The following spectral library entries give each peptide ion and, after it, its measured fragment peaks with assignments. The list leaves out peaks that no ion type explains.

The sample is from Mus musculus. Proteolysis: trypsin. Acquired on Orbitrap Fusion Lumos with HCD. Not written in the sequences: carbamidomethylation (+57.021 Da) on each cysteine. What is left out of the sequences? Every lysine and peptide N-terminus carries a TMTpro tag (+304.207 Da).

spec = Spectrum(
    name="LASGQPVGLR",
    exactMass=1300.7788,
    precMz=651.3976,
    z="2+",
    peakList=[(158.092, 14, "y1-NH3"), (175.119, 59, "y1"), (254.150, 15, "int(PVG)"), (271.177, 7, "y5^2"), (305.214, 30, "cleaved tag"), (328.198, 16, "y3-NH3"), (345.224, 8, "y3"), (367.234, 7, "int(PVGL)"), (390.304, 24, "a1"), (418.298, 51, "b1"), (489.336, 22, "b2"), (524.320, 32, "y5-NH3"), (541.346, 30, "y5"), (576.369, 15, "b3"), (633.389, 14, "b4"), (642.392, 12, "precursor-H2O^2"), (726.427, 18, "y7"), (733.454, 12, "a5"), (761.448, 100, "b5"), (813.459, 33, "y8"), (884.495, 75, "y9"), (957.573, 16, "b7"), (1014.594, 15, "b8")]
)
Match probability: 0.99

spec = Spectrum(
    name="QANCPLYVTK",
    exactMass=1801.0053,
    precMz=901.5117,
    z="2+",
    peakList=[(305.215, 36, "cleaved tag"), (433.275, 82, "b1"), (451.320, 55, "y1"), (504.313, 48, "b2"), (552.370, 100, "y2"), (618.355, 33, "b3"), (651.438, 51, "y3"), (750.390, 35, "a4"), (778.383, 88, "b4"), (814.500, 54, "y4"), (988.520, 58, "b6"), (1024.640, 62, "y6"), (1151.581, 59, "b7"), (1250.656, 22, "b8")]
)
Match probability: 0.99

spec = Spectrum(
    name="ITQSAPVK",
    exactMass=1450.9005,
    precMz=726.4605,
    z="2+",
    peakList=[(305.214, 28, "cleaved tag"), (390.303, 22, "a1"), (418.299, 49, "b1"), (451.320, 58, "y1"), (519.348, 17, "b2"), (647.444, 100, "y3"), (716.430, 9, "b4-H2O"), (717.947, 9, "precursor-NH3^2"), (718.481, 23, "y4"), (734.438, 36, "b4"), (777.483, 13, "a5"), (787.465, 11, "b5-H2O"), (805.484, 52, "b5"), (916.542, 7, "y6-NH3"), (933.569, 7, "y6"), (1001.607, 14, "b7"), (1034.619, 30, "y7")]
)
Match probability: 0.98